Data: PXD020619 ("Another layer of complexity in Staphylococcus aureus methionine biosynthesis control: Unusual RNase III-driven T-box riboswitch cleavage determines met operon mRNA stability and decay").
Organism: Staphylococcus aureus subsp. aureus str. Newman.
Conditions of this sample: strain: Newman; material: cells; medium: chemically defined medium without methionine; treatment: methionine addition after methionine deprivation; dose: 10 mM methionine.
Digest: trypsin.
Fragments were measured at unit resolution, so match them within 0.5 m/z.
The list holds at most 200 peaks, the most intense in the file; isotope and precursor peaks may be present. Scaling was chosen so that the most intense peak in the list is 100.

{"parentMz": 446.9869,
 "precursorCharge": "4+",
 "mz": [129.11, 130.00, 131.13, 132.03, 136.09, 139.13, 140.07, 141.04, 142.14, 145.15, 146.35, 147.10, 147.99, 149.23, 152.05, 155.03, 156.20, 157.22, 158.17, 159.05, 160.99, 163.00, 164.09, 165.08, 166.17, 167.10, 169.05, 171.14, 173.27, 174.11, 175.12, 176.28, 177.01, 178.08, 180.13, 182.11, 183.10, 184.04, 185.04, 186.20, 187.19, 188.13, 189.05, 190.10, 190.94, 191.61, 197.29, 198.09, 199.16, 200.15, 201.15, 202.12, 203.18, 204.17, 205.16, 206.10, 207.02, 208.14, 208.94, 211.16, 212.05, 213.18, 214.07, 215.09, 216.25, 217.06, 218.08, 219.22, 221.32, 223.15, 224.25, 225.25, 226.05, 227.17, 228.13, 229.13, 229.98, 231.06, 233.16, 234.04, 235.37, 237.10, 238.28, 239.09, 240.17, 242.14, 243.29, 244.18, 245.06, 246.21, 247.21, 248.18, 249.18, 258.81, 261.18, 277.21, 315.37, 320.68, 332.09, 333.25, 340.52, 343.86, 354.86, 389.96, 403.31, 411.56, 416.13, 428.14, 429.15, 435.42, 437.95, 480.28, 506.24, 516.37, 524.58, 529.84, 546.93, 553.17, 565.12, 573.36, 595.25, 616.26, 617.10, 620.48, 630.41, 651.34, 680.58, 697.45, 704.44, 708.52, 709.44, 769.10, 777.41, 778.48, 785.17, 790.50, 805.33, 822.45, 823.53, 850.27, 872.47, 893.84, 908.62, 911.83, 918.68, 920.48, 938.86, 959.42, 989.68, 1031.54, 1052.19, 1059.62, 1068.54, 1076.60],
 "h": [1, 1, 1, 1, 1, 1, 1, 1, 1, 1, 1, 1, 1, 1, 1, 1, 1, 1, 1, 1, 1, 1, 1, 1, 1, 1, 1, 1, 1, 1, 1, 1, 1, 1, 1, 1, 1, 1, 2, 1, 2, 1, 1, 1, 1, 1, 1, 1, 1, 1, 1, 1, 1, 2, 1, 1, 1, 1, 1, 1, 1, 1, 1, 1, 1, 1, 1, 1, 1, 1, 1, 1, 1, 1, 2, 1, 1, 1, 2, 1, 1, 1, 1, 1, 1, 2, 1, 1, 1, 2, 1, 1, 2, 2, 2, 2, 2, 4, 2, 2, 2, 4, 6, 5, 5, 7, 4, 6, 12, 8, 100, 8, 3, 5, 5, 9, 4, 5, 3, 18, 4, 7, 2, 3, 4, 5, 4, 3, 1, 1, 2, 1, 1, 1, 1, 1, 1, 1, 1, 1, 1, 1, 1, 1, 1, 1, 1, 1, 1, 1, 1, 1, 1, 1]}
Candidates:
* KFNYSSVMEVPKIDK	0.90
PTMs: none; Formula: C81H129N19O24S; Monoisotopic mass: 1783.9179 Da; Precursor error: +0.4 ppm; Protein's organism: Staphylococcus aureus
Peak identities:
ion	m/z
y10(2+)	573.36
y9(2+)	529.84
y8(2+)	480.28